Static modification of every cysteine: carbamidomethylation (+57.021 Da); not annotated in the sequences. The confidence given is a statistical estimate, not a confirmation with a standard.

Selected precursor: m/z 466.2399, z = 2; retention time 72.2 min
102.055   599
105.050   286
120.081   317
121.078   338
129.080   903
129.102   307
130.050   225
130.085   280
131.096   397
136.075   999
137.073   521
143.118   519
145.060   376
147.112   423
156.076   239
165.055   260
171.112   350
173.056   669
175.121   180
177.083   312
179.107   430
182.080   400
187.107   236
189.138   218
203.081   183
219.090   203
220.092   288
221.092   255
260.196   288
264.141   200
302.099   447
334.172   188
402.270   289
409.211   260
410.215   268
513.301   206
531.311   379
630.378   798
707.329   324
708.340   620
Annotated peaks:
147.112,y1
260.196,y2
402.270,y4
531.311,y5
630.378,y6
173.056,b2
302.099,b3
129.102,y1-H2O
130.085,y1-NH3
513.301,y5-H2O
145.060,a2
102.055,E immonium
Top hit: DGEVEAALK 99%
PTMs: none
Elemental formula: C39H66N10O16
Calculated monoisotopic mass: 930.4658 Da
Intensity explained: 34%
Cleavages seen: 6 of 8
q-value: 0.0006
Protein match: Uncharacterized protein (LOC112295984, A0A7I4BN30)
Residues: 189-197
Organism: Physcomitrium patens
Neutral mass: 930.465 Da
Stretches of unproven order: D1-G2

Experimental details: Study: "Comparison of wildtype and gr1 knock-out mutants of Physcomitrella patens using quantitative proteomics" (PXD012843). Sample source (organism): Physcomitrium patens. Sample details: material: protonema; treatment: low light; mixed genotypes: wild type background (plastid roGFP2 sensor line) and gr1 knockout. Proteins were proteolysed with trypsin. Acquired on Q Exactive with HCD.